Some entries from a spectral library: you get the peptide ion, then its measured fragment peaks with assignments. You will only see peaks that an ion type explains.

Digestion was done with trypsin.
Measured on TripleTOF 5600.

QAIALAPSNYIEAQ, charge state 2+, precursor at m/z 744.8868
m/z: 136.077; Int: 17 "Y immonium" | m/z: 147.077; Int: 30 "y1" | m/z: 218.113; Int: 30 "y2" | m/z: 256.167; Int: 22 "int. AIA" | m/z: 313.186; Int: 26 "b3" | m/z: 347.158; Int: 30 "y3" | m/z: 367.197; Int: 26 "b4-NH3" | m/z: 369.247; Int: 26 "int. AIAL"
m/z: 384.224; Int: 49 "b4" | m/z: 497.310; Int: 26 "b5" | m/z: 568.347; Int: 100 "b6" | m/z: 704.322; Int: 26 "int. PSNYIE" | m/z: 921.445; Int: 54 "y8" | m/z: 992.465; Int: 41 "y9" | m/z: 1029.520; Int: 23 "b10" | m/z: 1142.619; Int: 43 "b11"
m/z: 1253.655; Int: 19 "b12-H2O" | m/z: 1342.703; Int: 35 "b13"
Confidence in the match: 99%

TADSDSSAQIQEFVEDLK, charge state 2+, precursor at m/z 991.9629
m/z: 260.200; Int: 3 "y2" | m/z: 375.150; Int: 3 "b4" | m/z: 490.178; Int: 4 "b5" | m/z: 504.268; Int: 8 "y4" | m/z: 603.343; Int: 4 "y5" | m/z: 750.402; Int: 8 "y6" | m/z: 863.333; Int: 4 "b9" | m/z: 879.442; Int: 5 "y7"
m/z: 958.407; Int: 2 "b10-H2O" | m/z: 976.432; Int: 6 "b10" | m/z: 983.464; Int: 6 "precursor-NH3^2" | m/z: 1007.501; Int: 13 "y8" | m/z: 1120.592; Int: 11 "y9" | m/z: 1248.646; Int: 8 "y10" | m/z: 1319.687; Int: 7 "y11" | m/z: 1406.702; Int: 6 "y12"
m/z: 1479.661; Int: 4 "b14" | m/z: 1723.728; Int: 3 "b16" | m/z: 1982.923; Int: 100 "precursor"
Confidence in the match: 99%

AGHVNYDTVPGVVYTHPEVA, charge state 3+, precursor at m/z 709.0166
m/z: 110.070; Int: 7 "H immonium" | m/z: 155.081; Int: 9 "int. PG" | m/z: 227.100; Int: 7 "int. PE" | m/z: 237.133; Int: 5 "int. HV" | m/z: 254.148; Int: 10 "int. VPG" | m/z: 266.125; Int: 17 "b3" | m/z: 353.220; Int: 7 "int. VPGV" | m/z: 365.190; Int: 10 "b4"
m/z: 402.175; Int: 8 "int. YTH" | m/z: 415.219; Int: 12 "y4" | m/z: 470.221; Int: 4 "b9-H2O^2" | m/z: 479.231; Int: 11 "b5" | m/z: 516.282; Int: 4 "int. PGVVY" | m/z: 552.278; Int: 7 "y5" | m/z: 642.306; Int: 9 "b6" | m/z: 653.321; Int: 5 "y6"
m/z: 757.333; Int: 8 "b7" | m/z: 816.381; Int: 28 "y7" | m/z: 840.365; Int: 24 "b8-H2O" | m/z: 841.353; Int: 12 "b8-NH3" | m/z: 858.371; Int: 31 "b8" | m/z: 915.446; Int: 15 "y8" | m/z: 939.425; Int: 21 "b9-H2O" | m/z: 957.438; Int: 58 "b9"
m/z: 1014.523; Int: 4 "y9" | m/z: 1071.550; Int: 12 "y10" | m/z: 1168.600; Int: 100 "y11" | m/z: 1210.586; Int: 7 "b12"
Confidence in the match: 99%